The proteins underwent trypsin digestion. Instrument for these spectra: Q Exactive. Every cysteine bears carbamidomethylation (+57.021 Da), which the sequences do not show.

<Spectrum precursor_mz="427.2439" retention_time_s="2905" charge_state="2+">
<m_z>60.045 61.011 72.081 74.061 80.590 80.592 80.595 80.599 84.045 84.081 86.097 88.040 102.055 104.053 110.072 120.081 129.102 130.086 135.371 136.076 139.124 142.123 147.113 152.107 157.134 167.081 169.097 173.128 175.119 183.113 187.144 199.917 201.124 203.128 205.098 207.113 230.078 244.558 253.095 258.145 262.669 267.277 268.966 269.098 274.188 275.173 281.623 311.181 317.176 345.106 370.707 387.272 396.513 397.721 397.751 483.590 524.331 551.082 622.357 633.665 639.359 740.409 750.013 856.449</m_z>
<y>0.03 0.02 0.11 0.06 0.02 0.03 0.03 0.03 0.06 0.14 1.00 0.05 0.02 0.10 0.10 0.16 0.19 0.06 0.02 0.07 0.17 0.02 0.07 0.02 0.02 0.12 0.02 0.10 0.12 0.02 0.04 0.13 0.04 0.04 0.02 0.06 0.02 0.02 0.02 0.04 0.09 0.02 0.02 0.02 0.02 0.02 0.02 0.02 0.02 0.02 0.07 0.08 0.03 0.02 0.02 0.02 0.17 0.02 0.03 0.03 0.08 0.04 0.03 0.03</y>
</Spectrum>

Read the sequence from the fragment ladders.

Precursor at m/z 427.2439 and 2+, hence neutral mass 852.473 Da.

The y series goes from the C-terminus, and its starting value is water plus a proton (19.018):
y1 175.119: +156.101 = R
y2 274.188: +99.069 = V
y3 387.272: +113.084 = L/I
y4 524.331: +137.059 = H
y5 639.359: +115.028 = D
y6 740.409: +101.050 = T
From the end of the y ladder to the whole peptide (MH+): 113.07 = L/I

Matched to LTDHLVR, 852.482 Da calc. The masses do not tell L from I, so that choice is not read from the ladders.

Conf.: probable, 90%
Matched peaks: 72.081 is V immonium, 74.061 is T immonium, 86.097 is L/I immonium, 88.040 is D immonium, 110.072 is H immonium, 175.119 is y1, 187.144 is a2, 253.095 is internal-DH, 262.669 is y4^2, 274.188 is y2, 311.181 is y5-H2O^2, 370.707 is y6^2, 387.272 is y3, 524.331 is y4, 639.359 is y5, 740.409 is y6